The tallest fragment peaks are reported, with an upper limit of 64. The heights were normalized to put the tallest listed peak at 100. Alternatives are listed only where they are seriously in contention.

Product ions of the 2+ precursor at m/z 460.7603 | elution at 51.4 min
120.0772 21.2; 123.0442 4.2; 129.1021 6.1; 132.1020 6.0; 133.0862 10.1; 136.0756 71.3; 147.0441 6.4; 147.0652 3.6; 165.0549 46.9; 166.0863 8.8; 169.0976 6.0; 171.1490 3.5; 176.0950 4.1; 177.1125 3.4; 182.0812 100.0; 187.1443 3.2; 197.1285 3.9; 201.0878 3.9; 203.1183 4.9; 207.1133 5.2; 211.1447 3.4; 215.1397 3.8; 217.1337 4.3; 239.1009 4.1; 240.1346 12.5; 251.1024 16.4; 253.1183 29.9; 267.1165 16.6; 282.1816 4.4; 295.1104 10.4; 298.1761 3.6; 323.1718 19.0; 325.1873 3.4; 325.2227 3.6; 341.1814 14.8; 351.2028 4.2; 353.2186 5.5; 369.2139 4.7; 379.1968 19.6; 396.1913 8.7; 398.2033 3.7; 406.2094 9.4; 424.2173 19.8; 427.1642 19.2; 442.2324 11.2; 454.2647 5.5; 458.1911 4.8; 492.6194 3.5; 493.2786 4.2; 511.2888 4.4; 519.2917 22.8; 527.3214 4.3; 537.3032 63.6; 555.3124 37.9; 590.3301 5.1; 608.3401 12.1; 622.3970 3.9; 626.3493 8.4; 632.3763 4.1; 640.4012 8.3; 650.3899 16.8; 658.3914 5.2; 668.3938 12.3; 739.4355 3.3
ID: IPAATTIAY [98%]
Modified residues: none | Chemical formula: C43H69N9O13 | Theoretical neutral mass: 919.5015 Da | Intensity explained: 53% | Bond coverage: 7 of 8 | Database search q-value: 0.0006 | From protein: Gasdermin-E (GSDME, O60443) | Position in protein: 211-219 | Neutral mass: 919.506 Da
Fragment ions:
120.0772 21.2 ?; 123.0442 4.2 ?; 129.1021 6.1 ?; 132.1020 6.0 ?; 133.0862 10.1 ?; 136.0756 71.3 imm. Y; 147.0441 6.4 ?; 147.0652 3.6 ?; 165.0549 46.9 ?; 166.0863 8.8 ?; 169.0976 6.0 internal PA; 171.1490 3.5 ?; 176.0950 4.1 ?; 177.1125 3.4 ?; 182.0812 100.0 y1; 187.1443 3.2 internal TI-CO; 197.1285 3.9 internal TI-H2O; 201.0878 3.9 ?; 203.1183 4.9 ?; 207.1133 5.2 ?; 211.1447 3.4 b2; 215.1397 3.8 internal TI; 217.1337 4.3 ?; 239.1009 4.1 ?; 240.1346 12.5 internal PAA; 251.1024 16.4 ?; 253.1183 29.9 y2; 267.1165 16.6 ?; 282.1816 4.4 b3; 295.1104 10.4 ?; 298.1761 3.6 ?; 323.1718 19.0 ?; 325.1873 3.4 ?; 325.2227 3.6 a4; 341.1814 14.8 internal PAAT; 351.2028 4.2 ?; 353.2186 5.5 b4; 369.2139 4.7 ?; 379.1968 19.6 ?; 396.1913 8.7 ?; 398.2033 3.7 ?; 406.2094 9.4 ?; 424.2173 19.8 ?; 427.1642 19.2 ?; 442.2324 11.2 internal PAATT; 454.2647 5.5 b5; 458.1911 4.8 ?; 492.6194 3.5 ?; 493.2786 4.2 ?; 511.2888 4.4 ?; 519.2917 22.8 ?; 527.3214 4.3 a6; 537.3032 63.6 b6-H2O; 555.3124 37.9 b6; 590.3301 5.1 ?; 608.3401 12.1 ?; 622.3970 3.9 ?; 626.3493 8.4 ?; 632.3763 4.1 ?; 640.4012 8.3 a7; 650.3899 16.8 b7-H2O; 658.3914 5.2 ?; 668.3938 12.3 b7; 739.4355 3.3 b8

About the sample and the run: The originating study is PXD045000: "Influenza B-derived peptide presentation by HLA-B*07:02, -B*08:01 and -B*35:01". Sample species: Homo sapiens. Sample conditions: strain: C1R.B*35:01; material: B-lymphoblastoid cells; genotype: transfected with HLA-B*35:01; treatment: uninfected; extract: HLA class I peptides immunopurified with W6/32 antibody; fraction: pool 5. No digest: the peptides were measured without adding a protease. MS/MS acquired on Q Exactive.